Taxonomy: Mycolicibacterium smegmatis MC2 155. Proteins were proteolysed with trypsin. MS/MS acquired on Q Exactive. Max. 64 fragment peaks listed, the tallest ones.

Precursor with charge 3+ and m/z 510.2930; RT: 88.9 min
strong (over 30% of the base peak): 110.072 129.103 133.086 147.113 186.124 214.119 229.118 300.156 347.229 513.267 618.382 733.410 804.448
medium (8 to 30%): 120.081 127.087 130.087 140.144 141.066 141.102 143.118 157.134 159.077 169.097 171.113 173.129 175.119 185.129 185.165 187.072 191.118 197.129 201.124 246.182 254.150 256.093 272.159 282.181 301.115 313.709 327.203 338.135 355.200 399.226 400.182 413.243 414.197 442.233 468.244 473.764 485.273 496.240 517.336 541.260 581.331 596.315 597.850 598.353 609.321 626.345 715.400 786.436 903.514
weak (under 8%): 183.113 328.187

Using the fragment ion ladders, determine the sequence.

Neutral precursor mass: 1527.857 Da, from m/z 510.2930 at charge 3+.

y series, read from the C-terminus, beginning at water plus a proton (19.018):
y1 147.113: +128.095 = K
y2 246.182: +99.069 = V
y3 347.229: +101.047 = T
y5 517.336: +170.107 = a gap consistent with A + V, or G + L/I
y6 618.382: +101.046 = T
y7 733.410: +115.028 = D
y8 804.448: +71.038 = A
y9 903.514: +99.066 = V
Step from the final y ion to the whole peptide (MH+): 625.35 = a stretch of undetermined residues

b ladder, read from the N-terminal end, beginning with a proton (1.007):
b2 214.119: +213.112 = a gap consistent with G + R, or N + V
b3 327.203: +113.084 = L/I
b4 442.233: +115.030 = D
b5 513.267: +71.034 = A
b6 626.345: +113.078 = L/I

Combined: [213.112 Da]LDALVADT[170.107 Da]TVK. These steps give only the mass of each gap. Mass does not tell L from I, so L stands for either.

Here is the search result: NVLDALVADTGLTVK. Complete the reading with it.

213.112 = NV (calculated 213.111)
170.107 = GL (calculated 170.106)
Its calculated mass is 1527.851 Da, and the precursor gives 1527.857.

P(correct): 0.99
Matched peaks: 186.124 a2, 214.119 b2, 804.448 y8, 300.156 internal-LDA, 618.382 y6, 733.410 y7, 229.118 internal-LD, 513.267 b5, 147.113 y1, 129.103 y1-H2O, 347.229 y3, 201.124 internal-TV, 130.087 y1-NH3, 187.072 internal-DA, 517.336 y5, 246.182 y2, 272.159 internal-TGL, 327.203 b3, 442.233 b4, 254.150 internal-TGL-H2O, 598.353 a6, 159.077 internal-TG, 786.436 y8-H2O, 143.118 internal-VA-CO, 496.240 b5-NH3, 903.514 y9, 185.129 internal-AL, 141.066 internal-TG-H2O, 626.345 b6, 171.113 internal-VA, 173.129 internal-TV-CO, 609.321 b6-NH3, 157.134 internal-AL-CO, 399.226 internal-VLDA, 485.273 a5, 715.400 y7-H2O, 183.113 internal-TV-H2O, 328.187 internal-VLD